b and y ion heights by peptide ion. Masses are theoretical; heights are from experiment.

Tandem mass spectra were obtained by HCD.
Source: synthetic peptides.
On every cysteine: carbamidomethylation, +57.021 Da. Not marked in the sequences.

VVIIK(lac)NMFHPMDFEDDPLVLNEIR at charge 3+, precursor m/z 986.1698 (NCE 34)
(175.119 1460) <y1>
(199.144 7422) <b2>
(288.203 1548) <y2>
(312.228 2942) <b3>
(417.246 383) <y3>
(425.312 276) <b4>
(477.293 510) <y8^2+>
(531.289 1271) <y4>
(625.428 220) <b5>
(644.373 3110) <y5>
(743.441 2175) <y6>
(856.525 893) <y7>
(901.935 241) <y15^2+>
(953.578 10000) <y8>
(970.465 392) <y16^2+>
(1043.999 125) <y17^2+>
(1068.605 2003) <y9>
(1109.519 153) <y18^2+>
(1154.639 120) <b9>
(1166.541 340) <y19^2+>
(1183.632 1011) <y10>
(1266.599 562) <y20^2+>
(1312.674 527) <y11>
(1323.141 511) <y21^2+>
(1379.683 216) <y22^2+>
(1459.743 867) <y12>
(1574.770 507) <y13>
(1705.810 338) <y14>
(1802.863 2810) <y15>
(1939.922 345) <y16>

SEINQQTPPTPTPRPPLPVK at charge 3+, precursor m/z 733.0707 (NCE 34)
(147.113 957) <y1>
(217.082 2622) <b2>
(246.181 135) <y2>
(330.166 679) <b3>
(343.234 1194) <y3>
(444.209 443) <b4>
(452.292 108) <y8^2+>
(551.343 1182) <y10^2+>
(572.267 587) <b5>
(601.866 497) <y11^2+>
(650.393 889) <y12^2+>
(698.919 10000) <y13^2+>
(700.326 244) <b6>
(749.443 963) <y14^2+>
(801.374 182) <b7>
(903.577 907) <y8>
(934.523 148) <y17^2+>
(976.515 121) <b18^2+>
(1004.625 202) <y9>
(1055.586 245) <y19^2+>
(1101.678 3333) <y10>
(1202.726 691) <y11>
(1299.778 1991) <y12>
(1396.831 1299) <y13>
(1497.879 158) <y14>

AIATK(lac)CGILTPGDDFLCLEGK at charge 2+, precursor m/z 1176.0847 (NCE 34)
(147.113 3127) <y1>
(185.128 10000) <b2>
(204.134 7651) <y2>
(256.166 9287) <b3>
(333.177 5396) <y3>
(446.261 6948) <y4>

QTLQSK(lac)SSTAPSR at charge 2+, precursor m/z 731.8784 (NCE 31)
(175.119 3447) <y1>
(230.114 4827) <b2>
(262.151 679) <y2>
(343.198 3376) <b3>
(353.180 84) <y7^2+>
(359.204 7422) <y3>
(430.241 3152) <y4>
(453.238 2639) <y8^2+>
(471.256 536) <b4>
(496.754 145) <y9^2+>
(517.262 183) <b9^2+>
(531.289 2333) <y5>
(558.288 814) <b5>
(560.783 1494) <y10^2+>
(617.325 215) <y11^2+>
(618.321 3394) <y6>
(644.823 88) <b12^2+>
(667.849 157) <y12^2+>
(705.353 10000) <y7>
(758.404 54) <b6>
(905.469 3154) <y8>
(992.501 8394) <y9>
(1033.516 165) <b9>
(1104.553 561) <b10>
(1120.559 6021) <y10>
(1233.643 2274) <y11>
(1334.691 144) <y12>

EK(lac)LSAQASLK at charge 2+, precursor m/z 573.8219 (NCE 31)
(147.113 5542) <y1>
(260.197 1210) <y2>
(330.166 5981) <b2>
(347.229 3452) <y3>
(352.701 240) <y7^2+>
(365.193 80) <b6^2+>
(409.243 1904) <y8^2+>
(418.266 1974) <y4>
(443.250 818) <b3>
(444.227 982) <b8^2+>
(530.282 871) <b4>
(601.319 109) <b5>
(617.362 362) <y6>
(704.394 8804) <y7>
(800.415 42) <b7>
(817.478 10000) <y8>
(887.447 101) <b8>

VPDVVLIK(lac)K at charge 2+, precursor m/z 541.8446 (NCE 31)
(147.113 1871) <y1>
(197.128 1259) <b2>
(287.202 186) <y4^2+>
(312.155 4460) <b3>
(347.229 2344) <y2>
(411.224 2986) <b4>
(460.313 2334) <y3>
(492.310 10000) <y8^2+>
(510.292 293) <b5>
(573.397 3225) <y4>
(623.376 344) <b6>
(672.465 3518) <y5>
(771.534 2234) <y6>
(886.561 3035) <y7>
(983.614 1840) <y8>

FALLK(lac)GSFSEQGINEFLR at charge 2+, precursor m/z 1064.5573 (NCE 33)
(175.119 1329) <y1>
(219.113 5977) <b2>
(288.203 539) <y2>
(332.197 5225) <b3>
(435.271 1206) <y3>
(445.281 638) <b4>
(564.314 591) <y4>
(645.397 269) <b5>
(678.357 1770) <y5>
(702.419 79) <b6>
(789.451 90) <b7>
(791.441 438) <y6>
(842.420 67) <y14^2+>
(848.462 2362) <y7>
(936.519 66) <b8>
(976.521 2048) <y8>
(1105.564 1437) <y9>
(1192.596 3694) <y10>
(1280.652 22) <b11>
(1337.674 21) <b12>
(1339.664 2289) <y11>
(1426.696 2224) <y12>
(1483.718 10000) <y13>
(1683.834 3145) <y14>
(1693.843 31) <b15>
(1796.918 654) <y15>
(1910.002 91) <y16>

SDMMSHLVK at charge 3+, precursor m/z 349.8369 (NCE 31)
(147.113 7061) <y1>
(180.136 86) <y3^2+>
(203.066 6265) <b2>
(246.181 2292) <y2>
(248.666 685) <y4^2+>
(292.182 2140) <y5^2+>
(334.107 449) <b3>
(357.702 3606) <y6^2+>
(359.265 3015) <y3>
(423.222 5122) <y7^2+>
(465.147 70) <b4>
(480.736 1490) <y8^2+>
(496.324 1897) <y4>
(583.356 10000) <y5>
(714.397 9253) <y6>
(802.322 104) <b7>
(845.437 70) <y7>

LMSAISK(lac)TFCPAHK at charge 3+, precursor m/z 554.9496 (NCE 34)
(147.113 2399) <y1>
(245.132 2527) <b2>
(284.172 4441) <y2>
(332.164 594) <b3>
(355.209 759) <y3>
(403.201 663) <b4>
(452.262 10000) <y4>
(574.282 902) <y9^2+>

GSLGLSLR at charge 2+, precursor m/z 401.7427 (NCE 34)
(145.061 458) <b2>
(175.119 10000) <y1>
(258.145 2849) <b3>
(288.203 6353) <y2>
(315.166 889) <b4>
(375.235 499) <y3>
(488.319 159) <y4>
(515.282 148) <b6>
(658.425 105) <y6>

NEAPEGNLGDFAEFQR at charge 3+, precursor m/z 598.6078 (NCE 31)
(175.119 10000) <y1>
(244.093 6748) <b2>
(290.148 143) <y4^2+>
(303.178 1981) <y2>
(315.130 2347) <b3>
(399.201 2271) <y6^2+>
(412.183 757) <b4>
(450.246 5234) <y3>
(541.225 551) <b5>
(541.767 209) <y9^2+>
(579.289 7104) <y4>
(627.299 150) <y11^2+>
(650.326 6919) <y5>
(712.290 3557) <b7>
(740.347 1143) <y13^2+>
(775.865 520) <y14^2+>
(797.394 4084) <y6>
(825.374 482) <b8>
(840.387 152) <y15^2+>
(882.395 83) <b9>
(912.421 2209) <y7>
(969.442 5049) <y8>
(1082.526 663) <y9>
(1196.569 641) <y10>
(1253.591 500) <y11>
(1382.634 127) <y12>

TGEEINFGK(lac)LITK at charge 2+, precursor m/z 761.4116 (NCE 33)
(147.113 2200) <y1>
(159.076 4768) <b2>
(248.160 4248) <y2>
(288.119 5259) <b3>
(361.245 2551) <y3>
(417.162 5601) <b4>
(439.771 187) <y7^2+>
(474.329 2903) <y4>
(530.246 945) <b5>
(644.289 419) <b6>
(674.445 899) <y5>
(731.466 7627) <y6>
(791.357 289) <b7>
(878.535 4709) <y7>
(992.578 10000) <y8>
(1048.495 414) <b9>
(1105.662 3157) <y9>
(1234.704 1830) <y10>
(1363.747 352) <y11>
(1420.768 195) <y12>